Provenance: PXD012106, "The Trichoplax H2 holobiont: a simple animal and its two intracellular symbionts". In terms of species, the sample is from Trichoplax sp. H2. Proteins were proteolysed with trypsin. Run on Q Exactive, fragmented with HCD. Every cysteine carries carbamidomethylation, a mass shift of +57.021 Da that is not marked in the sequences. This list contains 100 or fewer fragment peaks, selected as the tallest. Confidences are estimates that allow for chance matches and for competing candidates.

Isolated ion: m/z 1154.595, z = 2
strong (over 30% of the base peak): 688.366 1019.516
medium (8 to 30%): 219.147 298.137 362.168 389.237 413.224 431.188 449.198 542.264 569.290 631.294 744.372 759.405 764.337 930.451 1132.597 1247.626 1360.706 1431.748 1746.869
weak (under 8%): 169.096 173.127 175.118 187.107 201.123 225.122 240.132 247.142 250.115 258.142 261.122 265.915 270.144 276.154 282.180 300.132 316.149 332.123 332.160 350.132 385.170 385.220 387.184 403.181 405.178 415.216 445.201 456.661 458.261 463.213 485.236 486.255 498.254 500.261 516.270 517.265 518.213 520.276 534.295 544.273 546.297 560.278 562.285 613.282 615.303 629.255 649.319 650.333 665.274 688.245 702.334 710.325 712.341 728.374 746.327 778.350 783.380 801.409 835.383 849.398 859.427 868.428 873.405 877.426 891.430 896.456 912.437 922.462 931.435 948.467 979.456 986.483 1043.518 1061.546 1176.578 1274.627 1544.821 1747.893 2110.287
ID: VFDSISDLALDIPYAPAMLEK [almost certain]
Elemental formula: C106H166N22O33S
Explained intensity: 75%
Cleavages seen: 17 of 20
From protein: MI domain-containing protein (TRIADDRAFT_64126, B3S3I2)
Precursor neutral mass: 2307.175 Da
Fragment matches:
  276.154 y2+
  389.237 y3+
  520.276 y4+
  688.366 y6+
  759.405 y7+
  922.462 y8+
  1019.516 y9+
  1132.597 y10+
  1247.626 y11+
  1360.706 y12+
  1431.748 y13+
  1544.821 y14+
  1746.869 y16+
  247.142 b2+
  362.168 b3+
  449.198 b4+
  562.285 b5+
  649.319 b6+
  764.337 b7+
  877.426 b8+
  948.467 b9+
  1061.546 b10+
  1176.578 b11+
  258.142 y2-H2O+
  615.303 y11-H2O++
  431.188 b4-H2O+
  544.273 b5-H2O+
  631.294 b6-H2O+
  746.327 b7-H2O+
  859.427 b8-H2O+
  930.451 b9-H2O+
  1043.518 b10-H2O+
  219.147 a2+
  169.096 internal AP
  173.127 internal SI-CO
  201.123 internal SI
  240.132 internal APA
  261.122 internal PY
  298.137 internal DSI-H2O
  316.149 internal DSI
  332.123 internal FDS-H2O
  332.160 internal PYA
  350.132 internal FDS
  387.184 internal SDLA
  403.181 internal DSIS
  463.213 internal FDSI
  542.264 internal PAMLE